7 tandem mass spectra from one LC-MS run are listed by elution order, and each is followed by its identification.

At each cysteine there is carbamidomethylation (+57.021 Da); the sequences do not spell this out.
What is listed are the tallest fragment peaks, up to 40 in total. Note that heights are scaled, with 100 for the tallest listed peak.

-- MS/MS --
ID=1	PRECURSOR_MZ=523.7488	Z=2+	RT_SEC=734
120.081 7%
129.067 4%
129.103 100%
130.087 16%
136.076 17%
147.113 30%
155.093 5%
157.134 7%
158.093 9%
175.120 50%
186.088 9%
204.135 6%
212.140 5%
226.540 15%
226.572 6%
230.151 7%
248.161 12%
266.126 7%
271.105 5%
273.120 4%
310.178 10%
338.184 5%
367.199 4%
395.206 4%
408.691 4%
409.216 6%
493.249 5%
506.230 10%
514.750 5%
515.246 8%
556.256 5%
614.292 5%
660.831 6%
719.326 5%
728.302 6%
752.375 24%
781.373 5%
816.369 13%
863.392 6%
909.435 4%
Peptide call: HQDFAEATK
Certainty: secure
Lower-ranked matches: n/a
Intensity explained: 42%
Marked peaks: {"F immonium": 120.081, "y1-H2O": 129.103, "y1-NH3": 130.087, "y1": 147.113, "y2-H2O": 230.151, "y2": 248.161, "b2": 266.126, "b6": 728.302, "y7": 781.373, "y8": 909.435}

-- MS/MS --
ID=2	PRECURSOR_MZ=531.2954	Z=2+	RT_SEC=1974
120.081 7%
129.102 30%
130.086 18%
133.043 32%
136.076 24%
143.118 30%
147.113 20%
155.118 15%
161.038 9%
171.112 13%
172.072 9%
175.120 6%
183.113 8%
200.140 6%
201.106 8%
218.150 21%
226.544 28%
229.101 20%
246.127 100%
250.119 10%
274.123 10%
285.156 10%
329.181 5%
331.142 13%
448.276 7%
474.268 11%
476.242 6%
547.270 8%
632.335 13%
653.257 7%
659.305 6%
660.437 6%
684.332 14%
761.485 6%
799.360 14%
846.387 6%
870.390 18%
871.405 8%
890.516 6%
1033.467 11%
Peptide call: GNETLVSTIK
Certainty: probable
Lower-ranked matches: n/a
Intensity explained: 19%
Marked peaks: {"y1-H2O": 129.102, "y1-NH3": 130.086, "y1": 147.113, "b2": 172.072, "y4": 448.276, "y6": 660.437, "b7-NH3": 684.332, "y7": 761.485, "y8": 890.516}
Likely co-fragmented peptide: CLGLNYADHAEEAK (3+, m/z 530.91): y2 218.150, b2 274.123, b3 331.142, y5 547.270, y7 799.360, y8 870.390, y9 1033.467

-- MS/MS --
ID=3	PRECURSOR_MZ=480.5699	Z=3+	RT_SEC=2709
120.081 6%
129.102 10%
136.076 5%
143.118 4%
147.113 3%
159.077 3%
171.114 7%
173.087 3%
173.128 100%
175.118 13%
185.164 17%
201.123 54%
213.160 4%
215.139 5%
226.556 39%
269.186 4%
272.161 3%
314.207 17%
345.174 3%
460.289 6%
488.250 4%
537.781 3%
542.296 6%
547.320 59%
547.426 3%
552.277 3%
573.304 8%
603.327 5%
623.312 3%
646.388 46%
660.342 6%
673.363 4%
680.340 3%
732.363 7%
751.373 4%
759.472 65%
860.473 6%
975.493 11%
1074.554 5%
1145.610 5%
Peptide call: DGKGALM(+15.99)AGAFETR
Certainty: probable
Lower-ranked matches: n/a
Intensity explained: 7%
Marked peaks: {"F immonium": 120.081, "y1": 175.118, "b7(2+)": 345.174, "b6": 542.296, "y4": 552.277, "y5": 623.312, "y6": 680.340, "y7": 751.373}

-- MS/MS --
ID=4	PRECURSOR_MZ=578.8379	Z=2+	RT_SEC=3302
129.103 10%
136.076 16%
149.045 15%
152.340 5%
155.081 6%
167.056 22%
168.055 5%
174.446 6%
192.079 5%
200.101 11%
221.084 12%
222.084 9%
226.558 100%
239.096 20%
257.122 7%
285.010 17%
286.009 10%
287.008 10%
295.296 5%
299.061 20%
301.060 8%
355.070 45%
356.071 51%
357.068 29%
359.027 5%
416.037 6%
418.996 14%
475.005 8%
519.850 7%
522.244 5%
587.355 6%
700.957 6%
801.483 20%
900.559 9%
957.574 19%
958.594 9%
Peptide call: AQGVTLELAVR
Certainty: probable
Lower-ranked matches: n/a
Intensity explained: 13%
Marked peaks: {"b2": 200.101, "b3": 257.122, "y5": 587.355, "y7": 801.483, "y8": 900.559, "y9": 957.574}

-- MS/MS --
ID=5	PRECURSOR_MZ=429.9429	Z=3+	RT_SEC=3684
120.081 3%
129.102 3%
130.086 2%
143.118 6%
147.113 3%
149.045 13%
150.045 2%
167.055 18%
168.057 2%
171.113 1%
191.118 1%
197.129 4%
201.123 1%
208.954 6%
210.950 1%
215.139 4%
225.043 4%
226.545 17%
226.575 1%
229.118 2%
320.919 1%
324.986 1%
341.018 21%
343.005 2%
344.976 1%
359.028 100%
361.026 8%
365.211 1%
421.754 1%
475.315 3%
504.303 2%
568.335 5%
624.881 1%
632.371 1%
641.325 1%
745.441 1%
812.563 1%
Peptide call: AVPAHGVVALLLK
Certainty: probable
Lower-ranked matches: n/a
Intensity explained: 7%
Marked peaks: {"y1-H2O": 129.102, "y1-NH3": 130.086, "a2": 143.118, "y1": 147.113, "b2": 171.113, "y9(2+)": 475.315, "y8": 812.563}

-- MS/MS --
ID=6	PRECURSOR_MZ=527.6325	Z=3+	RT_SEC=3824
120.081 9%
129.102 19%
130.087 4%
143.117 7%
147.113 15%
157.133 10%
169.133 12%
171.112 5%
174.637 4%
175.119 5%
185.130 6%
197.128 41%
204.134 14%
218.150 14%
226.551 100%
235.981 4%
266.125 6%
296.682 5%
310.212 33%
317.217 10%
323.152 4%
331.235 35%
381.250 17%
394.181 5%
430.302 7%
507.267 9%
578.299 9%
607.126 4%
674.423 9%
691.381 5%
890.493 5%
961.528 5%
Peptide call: IAGHQLASEMLLLGK
Certainty: secure
Lower-ranked matches: n/a
Intensity explained: 30%
Marked peaks: {"y1-H2O": 129.102, "y1-NH3": 130.087, "y1": 147.113, "a2": 157.133, "b2": 185.130, "y2": 204.134, "internal AGH": 266.125, "y3": 317.217, "internal AGHQ": 394.181, "y4": 430.302, "b5": 507.267, "y6": 674.423, "b7": 691.381, "y8": 890.493, "y9": 961.528}

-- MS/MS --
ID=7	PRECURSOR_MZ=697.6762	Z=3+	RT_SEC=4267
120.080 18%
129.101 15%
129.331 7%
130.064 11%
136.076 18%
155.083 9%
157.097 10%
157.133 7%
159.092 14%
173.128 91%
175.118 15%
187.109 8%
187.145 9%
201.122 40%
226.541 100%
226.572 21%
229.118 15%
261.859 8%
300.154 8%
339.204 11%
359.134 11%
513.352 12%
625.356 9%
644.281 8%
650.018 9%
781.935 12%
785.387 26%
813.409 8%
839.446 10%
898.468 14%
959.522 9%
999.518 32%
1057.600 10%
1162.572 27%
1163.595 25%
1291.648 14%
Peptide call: SLEGWDLQYTLSESHAVR
Certainty: probable
Lower-ranked matches: n/a
Intensity explained: 46%
Marked peaks: {"Y immonium": 136.076, "W immonium": 159.092, "a2": 173.128, "y1": 175.118, "b2": 201.122, "internal DL": 229.118, "internal LEG": 300.154, "internal GWD": 359.134, "y7": 785.387, "y8": 898.468, "y9": 999.518, "y10": 1162.572}

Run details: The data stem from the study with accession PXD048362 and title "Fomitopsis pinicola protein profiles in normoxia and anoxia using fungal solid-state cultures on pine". This one is from Fomitopsis pinicola. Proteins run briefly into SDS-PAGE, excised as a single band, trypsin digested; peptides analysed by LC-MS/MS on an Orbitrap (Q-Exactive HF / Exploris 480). The protease used was trypsin. Which instrument? Orbitrap Exploris 480.